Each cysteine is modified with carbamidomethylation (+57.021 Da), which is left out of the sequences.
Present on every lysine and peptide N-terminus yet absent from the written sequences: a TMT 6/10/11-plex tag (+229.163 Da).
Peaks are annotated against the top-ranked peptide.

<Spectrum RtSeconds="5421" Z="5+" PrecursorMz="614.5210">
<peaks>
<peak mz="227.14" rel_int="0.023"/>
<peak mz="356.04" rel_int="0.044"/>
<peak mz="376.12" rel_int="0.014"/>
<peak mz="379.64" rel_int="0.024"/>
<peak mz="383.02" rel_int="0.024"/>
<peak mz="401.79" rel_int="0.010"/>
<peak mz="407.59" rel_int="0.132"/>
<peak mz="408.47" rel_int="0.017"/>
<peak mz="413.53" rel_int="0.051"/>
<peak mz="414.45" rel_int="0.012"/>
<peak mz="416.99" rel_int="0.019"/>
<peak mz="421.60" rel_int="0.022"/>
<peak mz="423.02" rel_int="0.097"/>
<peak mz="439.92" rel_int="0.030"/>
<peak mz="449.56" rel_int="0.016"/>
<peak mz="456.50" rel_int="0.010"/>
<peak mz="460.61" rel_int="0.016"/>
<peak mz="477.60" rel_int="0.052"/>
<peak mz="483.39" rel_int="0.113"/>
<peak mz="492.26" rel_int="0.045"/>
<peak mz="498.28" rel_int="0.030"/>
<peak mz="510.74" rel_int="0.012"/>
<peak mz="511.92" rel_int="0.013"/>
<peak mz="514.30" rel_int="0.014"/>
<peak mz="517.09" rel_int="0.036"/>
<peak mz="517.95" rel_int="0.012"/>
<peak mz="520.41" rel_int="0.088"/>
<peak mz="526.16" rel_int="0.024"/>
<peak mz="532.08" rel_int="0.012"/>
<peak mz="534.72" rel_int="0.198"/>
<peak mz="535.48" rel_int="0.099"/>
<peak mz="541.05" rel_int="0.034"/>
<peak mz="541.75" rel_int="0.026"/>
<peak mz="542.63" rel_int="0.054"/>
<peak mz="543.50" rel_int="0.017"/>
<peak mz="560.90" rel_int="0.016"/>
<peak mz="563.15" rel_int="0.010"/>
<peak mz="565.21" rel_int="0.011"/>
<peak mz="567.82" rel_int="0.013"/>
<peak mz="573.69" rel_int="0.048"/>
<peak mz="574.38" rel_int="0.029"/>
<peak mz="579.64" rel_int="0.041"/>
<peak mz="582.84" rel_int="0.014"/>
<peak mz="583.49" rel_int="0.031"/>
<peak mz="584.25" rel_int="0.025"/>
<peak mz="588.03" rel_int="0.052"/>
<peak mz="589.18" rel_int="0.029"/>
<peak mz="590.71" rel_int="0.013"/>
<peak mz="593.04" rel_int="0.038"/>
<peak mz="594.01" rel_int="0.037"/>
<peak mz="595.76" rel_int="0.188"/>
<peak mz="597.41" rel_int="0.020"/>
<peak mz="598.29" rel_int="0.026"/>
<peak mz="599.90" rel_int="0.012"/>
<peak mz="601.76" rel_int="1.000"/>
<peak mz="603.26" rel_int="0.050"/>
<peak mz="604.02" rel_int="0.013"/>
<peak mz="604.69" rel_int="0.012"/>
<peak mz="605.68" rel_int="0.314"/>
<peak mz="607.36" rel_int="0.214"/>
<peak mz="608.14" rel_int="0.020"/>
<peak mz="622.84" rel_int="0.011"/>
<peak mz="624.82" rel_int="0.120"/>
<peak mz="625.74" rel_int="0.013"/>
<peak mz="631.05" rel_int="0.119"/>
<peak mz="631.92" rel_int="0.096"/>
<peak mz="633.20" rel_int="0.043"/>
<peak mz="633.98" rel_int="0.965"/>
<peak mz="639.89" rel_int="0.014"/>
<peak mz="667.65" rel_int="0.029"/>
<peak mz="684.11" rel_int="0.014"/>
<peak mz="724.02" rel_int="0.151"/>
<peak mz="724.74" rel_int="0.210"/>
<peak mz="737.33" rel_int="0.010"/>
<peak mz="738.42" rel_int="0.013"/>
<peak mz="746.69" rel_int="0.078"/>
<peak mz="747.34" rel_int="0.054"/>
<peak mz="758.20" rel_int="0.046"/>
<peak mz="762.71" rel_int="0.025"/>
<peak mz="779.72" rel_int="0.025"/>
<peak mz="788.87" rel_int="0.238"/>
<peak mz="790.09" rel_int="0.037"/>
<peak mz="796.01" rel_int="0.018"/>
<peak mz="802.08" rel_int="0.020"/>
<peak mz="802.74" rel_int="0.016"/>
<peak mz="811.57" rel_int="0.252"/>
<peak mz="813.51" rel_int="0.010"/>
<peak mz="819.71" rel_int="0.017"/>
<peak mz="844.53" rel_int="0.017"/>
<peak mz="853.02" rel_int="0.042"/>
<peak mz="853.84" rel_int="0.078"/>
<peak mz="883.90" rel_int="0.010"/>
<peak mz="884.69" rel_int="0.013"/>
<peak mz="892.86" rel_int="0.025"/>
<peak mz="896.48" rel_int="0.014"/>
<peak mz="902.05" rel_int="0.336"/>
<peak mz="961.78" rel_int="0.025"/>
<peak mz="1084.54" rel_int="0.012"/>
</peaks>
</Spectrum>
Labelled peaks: 724.74 is y(12)²⁺; 483.39 is y(12)³⁺; 788.87 is y(13)²⁺ +E; 902.05 is y(15)²⁺ +PE; 601.76 is y(15)³⁺; 534.72 is b(7)²⁺; 633.98 is b(9)²⁺ +PT; 811.57 is b(12)²⁺ +PEE; 520.41 is y(13)-H2O³⁺
Best candidate: SLQQRPEPTPEEWDLIHVATEAHR (prob. 99%)
Mods: only the fixed ones
Matched intensity: 49%
Bonds covered: 4 of 23
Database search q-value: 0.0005
Source protein: Thyroid hormone receptor alpha (Thra, P63058)
Observed mass: 3067.569 Da
Order not shown by the fragments: S1-E7, P8-T9, P10-E11, W13-R24

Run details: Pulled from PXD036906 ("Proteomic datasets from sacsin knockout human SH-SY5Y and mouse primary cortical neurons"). The sample was prepared from Mus musculus. The peptides result from digestion with trypsin. Fragmentation type: CID. The fragment scans are low resolution (about ±0.5 m/z).